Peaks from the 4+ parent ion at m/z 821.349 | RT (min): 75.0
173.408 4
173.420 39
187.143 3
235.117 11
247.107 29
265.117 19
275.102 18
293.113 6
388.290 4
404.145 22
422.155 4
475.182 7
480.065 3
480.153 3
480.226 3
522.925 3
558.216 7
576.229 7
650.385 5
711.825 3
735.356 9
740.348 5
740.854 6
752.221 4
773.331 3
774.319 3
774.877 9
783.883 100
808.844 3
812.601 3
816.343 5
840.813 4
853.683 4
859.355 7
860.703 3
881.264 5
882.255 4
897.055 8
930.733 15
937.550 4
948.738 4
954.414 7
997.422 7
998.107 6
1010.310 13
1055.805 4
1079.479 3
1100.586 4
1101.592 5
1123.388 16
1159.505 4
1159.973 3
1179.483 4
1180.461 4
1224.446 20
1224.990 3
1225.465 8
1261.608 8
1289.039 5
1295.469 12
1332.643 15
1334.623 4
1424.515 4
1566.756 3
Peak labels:
* 388.290 = y3 +KLK
* 650.385 = y5 +FD
* 1100.586 = y9
* 1261.608 = y10 +C[Carboxymethyl]
* 1332.643 = y11 +A
* 735.356 = y12^2 +H
* 1566.756 = y13 +P
* 783.883 = y13^2
* 522.925 = y13^3
* 773.331 = y19^3
* 816.343 = y20^3 +E
* 859.355 = y21^3 +E
* 897.055 = y22^3 +L
* 930.733 = y23^3 +T
* 954.414 = y24^3 +A
* 997.422 = y25^3 +E
* 293.113 = b2 +EY
* 422.155 = b3 +E
* 774.877 = y13-H2O^2
* 275.102 = b2-H2O
* 404.145 = b3-H2O
* 475.182 = b4-H2O
* 576.229 = b5-H2O
* 265.117 = a2
* 235.117 = int(PH)
* 1101.592 = y9 iso1
Peptide: EYEATLEEC[Carboxymethyl]C[Carboxymethyl]AKDDPHAC[Carboxymethyl]YSTVFDKLK (high)
Modified residues: carboxymethylation on C9, carboxymethylation on C10 and carboxymethylation on C18
Formula: C140H208N32O53S3
Calculated monoisotopic mass: 3281.3727 Da
Share of listed intensity explained: 55%
From protein: Albumin (ALB, P02769)
Protein's organism: Bos taurus

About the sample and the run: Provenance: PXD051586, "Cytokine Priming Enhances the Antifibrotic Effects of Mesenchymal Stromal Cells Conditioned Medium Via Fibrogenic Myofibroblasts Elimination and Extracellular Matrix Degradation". The biological source of the sample is Homo sapiens. The sample: strain: adipose-derived mesenchymal stromal cells; material: conditioned medium; treatment: none (resting); extract: proteins retained on 3 kDa filter. The digestion used trypsin. Spectra from Orbitrap Fusion.